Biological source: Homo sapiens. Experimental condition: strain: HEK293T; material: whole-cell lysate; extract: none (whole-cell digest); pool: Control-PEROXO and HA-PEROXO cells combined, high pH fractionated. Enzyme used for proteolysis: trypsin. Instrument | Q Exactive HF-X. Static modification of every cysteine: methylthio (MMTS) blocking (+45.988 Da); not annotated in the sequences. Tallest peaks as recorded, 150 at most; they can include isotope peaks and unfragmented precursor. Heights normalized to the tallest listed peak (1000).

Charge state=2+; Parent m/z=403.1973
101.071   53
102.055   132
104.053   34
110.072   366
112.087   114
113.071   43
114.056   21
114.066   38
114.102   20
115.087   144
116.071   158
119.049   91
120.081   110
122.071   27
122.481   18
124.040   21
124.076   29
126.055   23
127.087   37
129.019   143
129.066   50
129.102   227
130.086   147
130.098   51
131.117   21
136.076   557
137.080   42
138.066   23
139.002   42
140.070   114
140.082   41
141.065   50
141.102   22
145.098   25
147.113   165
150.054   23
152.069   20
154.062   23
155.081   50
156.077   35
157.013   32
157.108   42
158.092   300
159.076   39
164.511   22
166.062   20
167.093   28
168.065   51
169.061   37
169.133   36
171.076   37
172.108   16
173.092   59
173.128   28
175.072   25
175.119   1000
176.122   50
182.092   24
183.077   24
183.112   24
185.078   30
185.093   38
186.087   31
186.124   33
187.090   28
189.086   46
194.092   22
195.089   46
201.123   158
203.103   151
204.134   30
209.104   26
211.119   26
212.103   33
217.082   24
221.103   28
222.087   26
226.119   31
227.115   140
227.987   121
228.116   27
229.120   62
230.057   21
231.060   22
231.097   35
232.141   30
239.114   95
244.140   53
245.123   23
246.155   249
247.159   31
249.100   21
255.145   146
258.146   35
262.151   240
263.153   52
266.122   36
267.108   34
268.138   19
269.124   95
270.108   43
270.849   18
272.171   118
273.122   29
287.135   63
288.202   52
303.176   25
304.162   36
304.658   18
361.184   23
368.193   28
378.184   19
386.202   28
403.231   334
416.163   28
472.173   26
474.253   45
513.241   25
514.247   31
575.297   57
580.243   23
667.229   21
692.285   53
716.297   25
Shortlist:
- TETAMPR 75%
Measured neutral mass: 804.380 Da
Fragment assignments:
ion	m/z
Imm-E	102.055
Imm-M	104.053
Imm-R-NH3	112.087
y(1)-H2O	157.108
y(1)-NH3	158.092
y(1)	175.119
y(1) 13C	176.122
a(2)	203.103
b(2)	231.097
y(2)-NH3	255.145
y(2)	272.171
y(4)	474.253
y(5)	575.297